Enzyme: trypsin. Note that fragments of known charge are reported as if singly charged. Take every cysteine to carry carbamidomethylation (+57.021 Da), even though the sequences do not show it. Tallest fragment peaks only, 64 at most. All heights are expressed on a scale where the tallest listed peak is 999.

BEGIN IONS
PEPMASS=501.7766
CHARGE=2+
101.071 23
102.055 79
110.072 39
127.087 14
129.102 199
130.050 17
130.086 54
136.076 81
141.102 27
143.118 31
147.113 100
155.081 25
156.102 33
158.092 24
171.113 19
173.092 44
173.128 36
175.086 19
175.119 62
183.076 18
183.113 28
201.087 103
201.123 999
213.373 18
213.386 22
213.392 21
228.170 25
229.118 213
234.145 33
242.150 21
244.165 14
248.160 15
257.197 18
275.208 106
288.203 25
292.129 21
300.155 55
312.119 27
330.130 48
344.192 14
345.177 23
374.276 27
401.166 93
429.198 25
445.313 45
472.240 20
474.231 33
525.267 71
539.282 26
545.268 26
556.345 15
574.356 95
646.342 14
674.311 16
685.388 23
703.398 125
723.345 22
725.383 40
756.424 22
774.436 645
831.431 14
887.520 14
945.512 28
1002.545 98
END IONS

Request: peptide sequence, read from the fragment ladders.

The precursor at m/z 501.7766, charge 2+, has a neutral mass of 1001.539 Da.

y ladder (C-terminus first), start = water + proton (19.018):
y1 147.113: +128.095 = K
y2 275.208: +128.095 = K
y3 374.276: +99.068 = V
y4 445.313: +71.037 = A
y5 574.356: +129.043 = E
y6 703.398: +129.042 = a gap consistent with E
y7 774.436: +71.038 = A
y8 887.520: +113.084 = L/I
Mass difference, last y ion to MH+: 115.03 = D

Take a proton (1.007) as the start and read the b series from the N-terminus:
b2 229.118: +228.111 = tentatively D + L/I, or E + V, or M + P, order unknown
b3 300.155: +71.037 = A
b4 429.198: +129.043 = a gap consistent with E

Combined: DLA[gap 129.043]EAVKK. These steps give only the mass of each gap. L is written for L/I.

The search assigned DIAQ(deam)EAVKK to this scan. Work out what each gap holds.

Q(deam) weighs 129.043, for the gap of 129.043.
Total: 1001.539 Da calculated, 1001.539 Da from the precursor.

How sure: very strong, 99%
Ions assigned:
147.113 y1
275.208 y2
374.276 y3
445.313 y4
574.356 y5
703.398 y6
774.436 y7
887.520 y8
229.118 b2
300.155 b3
429.198 b4
129.102 y1-H2O
130.086 y1-NH3
257.197 y2-H2O
556.345 y5-H2O
685.388 y6-H2O
756.424 y7-H2O
201.123 a2
1002.545 prec
143.118 int(AV-CO)
171.113 int(AV)
173.092 int(AQ(deam)-CO)
201.087 int(AQ(deam))
228.170 int(VK)
312.119 int(AQ(deam)E-H2O)
330.130 int(AQ(deam)E)
401.166 int(AQ(deam)EA)
102.055 imm E